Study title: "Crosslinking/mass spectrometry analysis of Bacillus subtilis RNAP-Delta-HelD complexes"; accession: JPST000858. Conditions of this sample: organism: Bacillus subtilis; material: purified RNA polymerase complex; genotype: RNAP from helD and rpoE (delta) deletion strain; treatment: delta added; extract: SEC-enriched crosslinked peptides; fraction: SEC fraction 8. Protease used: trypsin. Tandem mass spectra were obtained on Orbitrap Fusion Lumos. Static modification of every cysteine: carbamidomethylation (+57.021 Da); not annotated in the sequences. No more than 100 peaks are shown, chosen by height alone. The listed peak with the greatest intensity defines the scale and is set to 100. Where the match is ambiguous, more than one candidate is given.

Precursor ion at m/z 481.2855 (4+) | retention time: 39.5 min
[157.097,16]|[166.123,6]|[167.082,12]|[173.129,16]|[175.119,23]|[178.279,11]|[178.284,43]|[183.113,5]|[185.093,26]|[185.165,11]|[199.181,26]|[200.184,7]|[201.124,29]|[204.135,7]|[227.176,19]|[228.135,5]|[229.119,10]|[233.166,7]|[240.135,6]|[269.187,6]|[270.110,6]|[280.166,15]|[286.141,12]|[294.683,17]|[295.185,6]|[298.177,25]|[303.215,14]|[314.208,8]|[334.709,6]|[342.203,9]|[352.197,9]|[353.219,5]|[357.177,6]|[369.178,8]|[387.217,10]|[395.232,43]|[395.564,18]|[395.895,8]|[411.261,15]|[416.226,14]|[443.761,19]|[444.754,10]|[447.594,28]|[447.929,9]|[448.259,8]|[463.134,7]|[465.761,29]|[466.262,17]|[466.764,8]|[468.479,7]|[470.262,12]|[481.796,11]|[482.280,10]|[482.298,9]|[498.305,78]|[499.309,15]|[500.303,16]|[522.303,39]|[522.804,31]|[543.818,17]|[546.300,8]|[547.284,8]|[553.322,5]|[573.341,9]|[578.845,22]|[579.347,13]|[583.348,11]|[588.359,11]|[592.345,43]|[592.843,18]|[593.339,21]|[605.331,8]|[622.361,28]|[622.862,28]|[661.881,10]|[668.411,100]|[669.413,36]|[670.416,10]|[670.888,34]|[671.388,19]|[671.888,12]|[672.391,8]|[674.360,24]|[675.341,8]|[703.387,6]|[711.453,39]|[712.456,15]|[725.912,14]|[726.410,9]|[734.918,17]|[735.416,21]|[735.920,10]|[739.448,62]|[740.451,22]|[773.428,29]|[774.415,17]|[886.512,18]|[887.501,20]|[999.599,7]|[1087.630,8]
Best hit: RLLDLGAPSIIVQNEKR
Conf.: very strong
Chemical formula: C84H148N26O25
Calculated monoisotopic mass: 1921.1109 Da
Error: +1.0 ppm
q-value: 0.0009
Residues the ladder does not order: R1-D4, L5-G6, N14-E15
Fragment assignments: y1+ at 175.119, PSI-H2O internal at 280.166, DLG internal at 286.141, PSI internal at 298.177, y2+ at 303.215, SII internal at 314.208, b6++ at 334.709, LLD internal at 342.203, DLGA internal at 357.177, y6++ at 387.217, y10+++ at 395.232, y10+++ M+1 at 395.564, y10+++ M+2 at 395.895, PSII internal at 411.261, y7++ at 443.761, b4+ at 498.305, b4+ M+1 at 499.309, y8++ at 500.303, y9++ at 543.818, y4+ at 546.300, b16+++ at 583.348, y10++ at 592.345, y10++ M+1 at 592.843, y10++ M+2 at 593.339, b6+ at 668.411, b6+ M+1 at 669.413, b6+ M+2 at 670.416, y5+ at 674.360, a7+ at 711.453, a7+ M+1 at 712.456, b7+ at 739.448, b7+ M+1 at 740.451, y6+ at 773.428, y7+ at 886.512, y8+ at 999.599